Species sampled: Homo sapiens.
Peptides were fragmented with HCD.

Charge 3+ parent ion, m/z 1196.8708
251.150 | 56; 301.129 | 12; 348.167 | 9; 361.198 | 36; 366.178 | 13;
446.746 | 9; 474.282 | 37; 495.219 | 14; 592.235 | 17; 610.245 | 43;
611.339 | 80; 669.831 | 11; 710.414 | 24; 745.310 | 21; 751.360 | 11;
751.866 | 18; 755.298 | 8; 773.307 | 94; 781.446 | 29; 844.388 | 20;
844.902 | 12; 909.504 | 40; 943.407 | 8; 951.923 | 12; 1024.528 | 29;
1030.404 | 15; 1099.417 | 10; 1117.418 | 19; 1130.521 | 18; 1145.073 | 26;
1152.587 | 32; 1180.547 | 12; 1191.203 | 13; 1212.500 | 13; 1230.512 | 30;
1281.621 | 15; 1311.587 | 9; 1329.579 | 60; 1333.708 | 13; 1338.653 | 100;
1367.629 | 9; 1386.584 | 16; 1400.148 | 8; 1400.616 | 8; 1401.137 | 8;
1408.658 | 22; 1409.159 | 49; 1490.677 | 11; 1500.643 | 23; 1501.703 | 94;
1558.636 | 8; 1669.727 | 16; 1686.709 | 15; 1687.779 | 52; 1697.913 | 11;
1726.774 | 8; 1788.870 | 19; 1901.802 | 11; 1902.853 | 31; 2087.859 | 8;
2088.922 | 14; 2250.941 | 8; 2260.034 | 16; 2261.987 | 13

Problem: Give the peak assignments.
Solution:
  361.198 y2 +WR
  474.282 y3 +L
  611.339 y4 +H
  710.414 y5 +V
  781.446 y6 +A
  909.504 y7 +Q
  1024.528 y8 +D
  1152.587 y9 +Q
  1281.621 y10 +E
  1338.653 y11 +G
  669.831 y11²⁺
  1501.703 y12 +Y
  751.360 y12²⁺
  1687.779 y13 +W
  844.388 y13²⁺
  1788.870 y14 +T
  1902.853 y15 +N
  2260.034 y18 +GNW
  1130.521 y18²⁺
  1408.658 y23²⁺
  1669.727 y27²⁺
  251.150 b2 +HL
  366.178 b3 +D
  495.219 b4 +E
  610.245 b5 +D
  773.307 b6 +Y
  1030.404 b8 +PC(cam)
  1117.418 b9 +S
  1230.512 b10 +L
  1329.579 b11 +V
  1386.584 b12 +G
  1500.643 b13 +N
  1686.709 b14 +W
  1901.802 b16 +NT
  2087.859 b17 +W
  2250.941 b18 +Y
  446.746 y7-NH3²⁺
  1400.148 y23-NH3²⁺
  348.167 b3-H2O
  592.235 b5-H2O
  755.298 b6-H2O
  1099.417 b9-H2O
  1212.500 b10-H2O
  1311.587 b11-H2O
  745.310 a6
  1191.203 precursor-NH3³⁺
  301.129 NW internal
  751.866 y12²⁺ M+1
  1409.159 y23²⁺ M+1

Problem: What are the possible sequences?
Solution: HLDEDYPC(cam)SLVGNWNTWYGEQDQAVHLWR
Est. probability: 99%

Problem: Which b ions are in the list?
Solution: b2, b3, b4, b5, b6, b8, b9, b10, b11, b12, b13, b14, b16, b17 and b18.

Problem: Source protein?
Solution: Protein NipSnap homolog 1 (NIPSNAP1, Q9BPW8), residues 99 to 127.

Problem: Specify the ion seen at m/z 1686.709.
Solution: m/z 1686.709 is b14: the first 14 residues (HLDEDYPCSLVGNW), charge 1+.